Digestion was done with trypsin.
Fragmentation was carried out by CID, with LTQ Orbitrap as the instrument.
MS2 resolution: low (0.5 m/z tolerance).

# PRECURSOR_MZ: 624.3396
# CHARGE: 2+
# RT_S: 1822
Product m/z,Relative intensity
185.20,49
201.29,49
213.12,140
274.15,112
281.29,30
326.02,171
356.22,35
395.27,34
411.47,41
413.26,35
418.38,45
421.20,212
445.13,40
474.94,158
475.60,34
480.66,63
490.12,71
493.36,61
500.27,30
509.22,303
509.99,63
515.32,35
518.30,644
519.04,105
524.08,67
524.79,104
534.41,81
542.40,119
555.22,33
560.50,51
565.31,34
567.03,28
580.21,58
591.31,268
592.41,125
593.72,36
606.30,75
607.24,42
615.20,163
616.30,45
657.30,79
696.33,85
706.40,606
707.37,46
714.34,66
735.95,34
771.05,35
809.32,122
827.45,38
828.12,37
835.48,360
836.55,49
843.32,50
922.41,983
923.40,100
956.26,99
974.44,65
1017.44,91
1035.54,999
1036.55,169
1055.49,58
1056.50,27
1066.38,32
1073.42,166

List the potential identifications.
LVLSEDGLM[Oxidation]VR - very strong

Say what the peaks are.
185.20 = a2 | 213.12 = b2 | 274.15 = y2 | 326.02 = b3 | 395.27 = b4-H2O | 413.26 = b4 | 418.38 = y7 2+ | 421.20 = y3 | 509.22 = y9-H2O 2+ | 518.30 = y9 2+ | 534.41 = y4 | 542.40 = b5 | 591.31 = y5 | 592.41 = y5 isotope | 615.20 = precursor-H2O 2+ | 657.30 = b6 | 696.33 = b7-H2O | 706.40 = y6 | 707.37 = y6 isotope | 714.34 = b7 | 809.32 = b8-H2O | 827.45 = b8 | 835.48 = y7 | 836.55 = y7 isotope | 922.41 = y8 | 923.40 = y8 isotope | 956.26 = b9-H2O | 974.44 = b9 | 1017.44 = y9-H2O | 1035.54 = y9 | 1036.55 = y9 isotope | 1055.49 = b10-H2O | 1056.50 = b10-H2O isotope | 1073.42 = b10

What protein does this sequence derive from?
La protein (Tb10.70.5360, Q38C07), residues 73 to 83.